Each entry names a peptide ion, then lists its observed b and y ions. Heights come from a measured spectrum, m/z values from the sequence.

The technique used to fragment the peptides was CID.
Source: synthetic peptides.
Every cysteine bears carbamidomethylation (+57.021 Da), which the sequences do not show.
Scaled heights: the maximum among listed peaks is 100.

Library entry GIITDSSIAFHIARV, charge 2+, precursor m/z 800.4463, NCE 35
274.1874 4 y2
284.1969 3 b3
345.2245 12 y3
385.2445 3 b4
458.3085 20 y4
500.2715 3 b5
550.8142 8 y10 2+
571.7957 2 b11 2+
587.3035 4 b6
595.3674 49 y5
608.3276 7 y11 2+
628.3377 1 b12 2+
658.8515 28 y12 2+
674.3356 4 b7
715.3936 40 y13 2+
742.4359 100 y6
771.9355 6 y14 2+
787.4196 2 b8
813.4730 57 y7
858.4567 6 b9
926.5571 21 y8
1005.5251 5 b10
1013.5891 20 y9
1100.6211 29 y10
1142.5841 17 b11
1215.6481 18 y11
1255.6681 17 b12
1316.6957 20 y12
1326.7052 7 b13
1429.7798 3 y13

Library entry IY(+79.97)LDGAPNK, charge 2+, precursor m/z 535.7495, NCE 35
243.6372 1 y5 2+
261.1557 3 y2
301.1506 2 y6 2+
357.1210 77 b2
358.2085 45 y3
429.2456 7 y4
470.2051 18 b3
486.2671 34 y5
585.2320 23 b4
601.2940 32 y6
642.2535 2 b5
713.2906 22 b6
714.3781 100 y7
810.3433 3 b7
924.3863 4 b8
957.4077 23 y8

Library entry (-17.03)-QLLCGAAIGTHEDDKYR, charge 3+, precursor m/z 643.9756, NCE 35
338.2074 5 b3
466.2773 3 y3
481.7200 4 y7 2+
498.2381 3 b4
532.2438 38 y8 2+
553.2766 1 b11 2+
555.2595 7 b5
560.7545 18 y9 2+
581.3042 2 y4
617.2966 10 y10 2+
617.7979 8 b12 2+
626.2966 14 b6
652.8151 16 y11 2+
688.3337 12 y12 2+
697.3338 7 b7
716.8444 100 y13 2+
796.8597 55 y14 2+
810.4178 2 b8
825.3737 1 y6
853.4017 5 y15 2+
962.4326 1 y7

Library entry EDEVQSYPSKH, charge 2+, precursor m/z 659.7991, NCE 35
245.0768 6 b2
284.1717 4 y2
371.2037 8 y3
374.1194 12 b3
423.7089 2 y7 2+
468.2565 100 y4
473.1878 15 b4
537.7643 62 y9 2+
582.2644 28 b10 2+
595.2778 30 y10 2+
631.3198 66 y5
688.2784 5 b6
718.3519 64 y6
846.4105 42 y7
851.3417 27 b7
945.4789 20 y8
1035.4265 2 b9
1074.5215 7 y9
1163.5215 15 b10

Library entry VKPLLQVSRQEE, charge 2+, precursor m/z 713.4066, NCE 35
228.1707 5 b2
405.1616 2 y3
551.3915 7 b5
561.2627 9 y4
575.3588 7 b10 2+
599.8250 97 y10 2+
639.8801 33 b11 2+
648.2947 23 y5
663.8724 14 y11 2+
679.4501 4 b6
747.3632 19 y6
778.5186 9 b7
865.5505 4 b8
875.4218 29 y7
988.5058 22 y8
1021.6517 9 b9
1101.5898 4 y9
1149.7102 3 b10
1198.6426 100 y10

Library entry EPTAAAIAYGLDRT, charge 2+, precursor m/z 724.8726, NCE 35
276.1666 6 y2
391.1936 10 y3
399.1874 1 b4
470.2245 3 b5
504.2776 9 y4
541.2617 6 b6
561.2991 49 y5
654.3457 11 b7
660.3513 2 y13 2+
665.3435 48 b13 2+
795.3995 100 y7
888.4462 10 b9
908.4836 49 y8
945.4677 3 b10
979.5208 42 y9
1050.5579 15 y10
1058.5516 3 b11
1121.5950 3 y11
1173.5786 2 b12
1222.6426 1 y12

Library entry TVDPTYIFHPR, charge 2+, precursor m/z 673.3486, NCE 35
272.1717 14 y2
316.1503 8 b3
409.2306 11 y3
413.2031 3 b4
416.7269 6 y6 2+
467.2507 3 y7 2+
514.2507 3 b5
515.7771 100 y8 2+
537.7664 3 b9 2+
556.2991 28 y4
573.2905 78 y9 2+
586.2928 6 b10 2+
622.8248 8 y10 2+
669.3831 3 y5
790.3981 6 b7
832.4464 14 y6
933.4941 6 y7
1030.5469 22 y8
1074.5255 17 b9
1145.5739 17 y9
1171.5782 8 b10

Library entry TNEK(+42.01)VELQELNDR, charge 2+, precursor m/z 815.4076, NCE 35
290.1459 6 y2
345.1405 4 b3
387.6907 4 y6 2+
404.1888 23 y3
428.7242 1 b7 2+
444.2327 2 y7 2+
508.7540 1 y8 2+
515.2460 21 b4
517.2729 19 y4
557.2748 2 b9 2+
558.2882 2 y9 2+
614.3144 35 b5
643.3409 6 y10 2+
646.3155 38 y5
670.8383 4 b11 2+
707.8622 21 y11 2+
728.3517 4 b12 2+
743.3570 18 b6
764.8837 6 y12 2+
774.3741 46 y6
856.4411 17 b7
887.4581 38 y7
984.4996 15 b8
1016.5007 100 y8
1113.5422 16 b9
1115.5691 45 y9
1226.6263 20 b10
1285.6747 13 y10
1340.6692 6 b11
1414.7173 3 y11
1455.6962 4 b12

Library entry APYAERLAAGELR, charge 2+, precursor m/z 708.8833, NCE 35
288.2030 53 y2
332.1605 4 b3
403.1976 2 b4
417.2456 1 y3
443.2669 20 y8 2+
474.2671 5 y4
500.7642 1 b10 2+
507.7882 2 y9 2+
532.2402 3 b5
543.3067 6 y10 2+
545.3042 9 y5
565.2855 3 b11 2+
616.3413 17 y6
621.8275 2 b12 2+
624.8384 15 y11 2+
673.3647 8 y12 2+
688.3413 10 b6
729.4254 17 y7
801.4254 4 b7
872.4625 10 b8
885.5265 4 y8
943.4996 7 b9
1000.5211 7 b10
1085.6062 2 y10
1129.5636 100 b11
1242.6477 15 b12

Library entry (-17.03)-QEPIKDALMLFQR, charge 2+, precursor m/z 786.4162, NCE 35
303.1775 4 y2
338.1347 10 b3
450.2459 24 y3
451.2187 10 b4
561.3104 19 y9 2+
561.7968 21 b10 2+
563.3300 33 y4
579.3137 2 b5
617.8525 2 y10 2+
666.3788 57 y11 2+
694.3705 73 y5
730.9001 1 y12 2+
765.3777 7 b7
807.4545 34 y6
878.4618 69 b8
993.5186 100 y8
1009.5023 3 b9
1121.6135 26 y9
1122.5863 22 b10
1234.6976 3 y10
1269.6548 1 b11
1397.7134 2 b12

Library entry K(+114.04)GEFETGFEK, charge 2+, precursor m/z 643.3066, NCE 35
276.1554 17 y2
300.1666 28 b2
353.1638 1 b5 2+
423.2238 17 y3
429.2092 52 b3
432.1983 1 b7 2+
480.2453 56 y4
505.7325 2 b8 2+
522.2377 2 y9 2+
570.2538 3 b9 2+
576.2776 33 b4
581.2930 100 y5
705.3203 57 b5
710.3356 44 y6
806.3679 37 b6
857.4039 93 y7
863.3893 15 b7
986.4465 51 y8
1010.4578 46 b8
1043.4680 43 y9
1139.5004 42 b9

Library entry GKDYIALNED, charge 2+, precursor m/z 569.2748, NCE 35
186.1237 3 b2
263.0874 5 y2
301.1506 5 b3
324.6712 1 b6 2+
377.1303 48 y3
381.2133 2 b7 2+
438.2347 4 b8 2+
464.2140 11 b4
490.2144 30 y4
502.7560 20 b9 2+
540.7640 11 y9 2+
561.2515 53 y5
577.2980 39 b5
648.3351 33 b6
674.3356 13 y6
761.4192 100 b7
837.3989 2 y7
875.4622 15 b8
952.4258 6 y8
1004.5048 7 b9